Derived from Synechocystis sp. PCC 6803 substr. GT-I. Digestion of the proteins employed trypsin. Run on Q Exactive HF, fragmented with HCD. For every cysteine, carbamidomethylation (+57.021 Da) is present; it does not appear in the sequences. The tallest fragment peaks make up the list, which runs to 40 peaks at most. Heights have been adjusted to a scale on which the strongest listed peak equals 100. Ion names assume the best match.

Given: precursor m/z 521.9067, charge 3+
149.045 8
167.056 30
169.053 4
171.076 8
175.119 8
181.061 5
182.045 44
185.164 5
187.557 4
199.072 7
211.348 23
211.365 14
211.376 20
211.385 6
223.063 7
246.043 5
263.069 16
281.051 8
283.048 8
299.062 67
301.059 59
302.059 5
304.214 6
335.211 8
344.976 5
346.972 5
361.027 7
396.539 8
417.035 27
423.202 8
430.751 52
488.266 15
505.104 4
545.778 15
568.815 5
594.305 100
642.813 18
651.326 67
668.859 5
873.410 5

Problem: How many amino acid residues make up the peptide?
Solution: Residues: 13.

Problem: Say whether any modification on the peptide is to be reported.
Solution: Affirmative: oxidation on M2.

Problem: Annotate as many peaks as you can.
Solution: y1+ at 175.119, y7++ at 430.751, y8++ at 488.266, y9++ at 545.778, y10++ at 594.305, y10+++ at 396.539, y11++ at 651.326, b2+ at 263.069, y11-NH3++ at 642.813, b2-CH4SO+ at 199.072

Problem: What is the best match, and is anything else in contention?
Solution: DM(+15.99)NPDDLRVETSR (0.99)